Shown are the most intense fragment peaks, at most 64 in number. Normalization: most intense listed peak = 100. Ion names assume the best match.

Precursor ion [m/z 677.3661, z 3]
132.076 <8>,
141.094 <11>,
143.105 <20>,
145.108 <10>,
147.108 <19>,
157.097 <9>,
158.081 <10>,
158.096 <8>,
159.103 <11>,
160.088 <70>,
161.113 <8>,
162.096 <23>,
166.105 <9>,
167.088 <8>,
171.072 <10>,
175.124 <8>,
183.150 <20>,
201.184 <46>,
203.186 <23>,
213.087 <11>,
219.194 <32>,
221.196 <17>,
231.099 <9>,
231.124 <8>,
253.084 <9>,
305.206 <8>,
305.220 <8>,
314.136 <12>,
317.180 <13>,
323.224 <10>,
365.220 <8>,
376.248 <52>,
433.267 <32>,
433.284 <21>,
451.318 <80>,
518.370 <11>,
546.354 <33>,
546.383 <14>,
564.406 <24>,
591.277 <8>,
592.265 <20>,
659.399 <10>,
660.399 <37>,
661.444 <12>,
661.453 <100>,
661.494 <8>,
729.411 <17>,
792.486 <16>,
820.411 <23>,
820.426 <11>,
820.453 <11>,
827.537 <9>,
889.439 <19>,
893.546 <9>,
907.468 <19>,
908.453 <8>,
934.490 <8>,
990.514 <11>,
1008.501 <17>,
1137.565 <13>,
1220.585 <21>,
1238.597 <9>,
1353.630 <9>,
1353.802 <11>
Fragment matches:
213.087 → internal TE-H2O
231.099 → internal TE
376.248 → b1
433.267 → b2
451.318 → y1
518.370 → a3
546.354 → b3
564.406 → y2
660.399 → b4
661.453 → y3
792.486 → y4
820.426 → b5
889.439 → b6-H2O
893.546 → y5
907.468 → b6
990.514 → b7-H2O
1008.501 → b7
1137.565 → b8
1220.585 → b9-H2O
1238.597 → b9
Best match: (itraq8)-AGLNC(cam)STETMPIK(itraq8) (confidence 0.99)
PTMs: an iTRAQ 8-plex tag on the N-terminus, carbamidomethylation on C5 and an iTRAQ 8-plex tag on K13
Elemental formula: C72[13C]14H148N22[15N]2O27S2
Calculated mass: 2029.0798 Da
Share of listed intensity explained: 45%
Backbone bonds with an ion: 12 of 12
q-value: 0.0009
From protein: Eukaryotic translation initiation factor 2 subunit 1 (Eif2s1, Q6ZWX6)
Residues: 214-226
Protein's organism: Mus musculus
Precursor neutral mass: 2029.076 Da

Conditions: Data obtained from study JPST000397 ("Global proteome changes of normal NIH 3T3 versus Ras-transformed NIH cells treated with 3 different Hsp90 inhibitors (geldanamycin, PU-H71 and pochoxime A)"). The sample derives from Mus musculus. Sample details: material: cultured fibroblast cells; time: 24 h treatment; medium: DMEM with 10% fetal bovine serum; mixed in run: normal NIH-3T3 and Ras-transformed NIH-3T3 cells treated with vehicle (DMSO), geldanamycin, PU-H71 or pochoxime A. Proteolysis was carried out with trypsin. Measurements were performed with TripleTOF 5600 as the instrument.